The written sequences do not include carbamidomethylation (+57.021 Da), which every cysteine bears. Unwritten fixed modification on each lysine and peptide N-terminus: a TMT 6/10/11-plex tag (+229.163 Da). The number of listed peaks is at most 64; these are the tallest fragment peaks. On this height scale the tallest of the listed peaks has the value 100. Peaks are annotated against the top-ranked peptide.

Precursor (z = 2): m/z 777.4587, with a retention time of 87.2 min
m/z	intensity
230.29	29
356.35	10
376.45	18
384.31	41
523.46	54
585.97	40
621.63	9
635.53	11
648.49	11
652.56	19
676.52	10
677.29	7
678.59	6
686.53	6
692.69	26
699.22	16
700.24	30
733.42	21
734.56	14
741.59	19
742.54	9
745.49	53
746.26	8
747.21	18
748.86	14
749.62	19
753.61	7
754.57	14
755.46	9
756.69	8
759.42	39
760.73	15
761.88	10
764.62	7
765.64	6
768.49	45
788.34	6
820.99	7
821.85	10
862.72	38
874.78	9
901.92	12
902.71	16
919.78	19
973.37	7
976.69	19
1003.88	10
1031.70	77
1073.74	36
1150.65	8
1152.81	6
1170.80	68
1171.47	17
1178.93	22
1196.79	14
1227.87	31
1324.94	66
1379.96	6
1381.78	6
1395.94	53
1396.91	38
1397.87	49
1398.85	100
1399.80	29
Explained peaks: 376.45 y1; 523.46 y2; 652.56 y3; 862.72 y5; 919.78 y6; 976.69 y7; 1073.74 y8; 1170.80 y9; 585.97 y9 2+; 1227.87 y10; 384.31 b2; 635.53 b5; 692.69 b6; 902.71 b8; 1031.70 b9; 1178.93 b10; 1152.81 y9-H2O; 356.35 a2; 768.49 precursor-H2O 2+
Best candidate: PGPPGGPIEFK - 0.99
Theoretical neutral mass: 1552.9019 Da
Bond coverage: 9 of 10
Protein: Titin (Ttn, A2ASS6)
Taxon: Mus musculus
Measured neutral mass: 1552.903 Da
Residues whose order the peaks leave open: P7-I8

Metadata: Organism: Mus musculus. Sample conditions: strain: Diversity Outbred; material: heart; mixed in run: 10 mice of ages 6, 12 and 18 months, both sexes. Peptides were produced with trypsin as the protease. Instrument = Orbitrap Fusion; fragmentation = CID. Fragment m/z values are accurate only to about 0.5.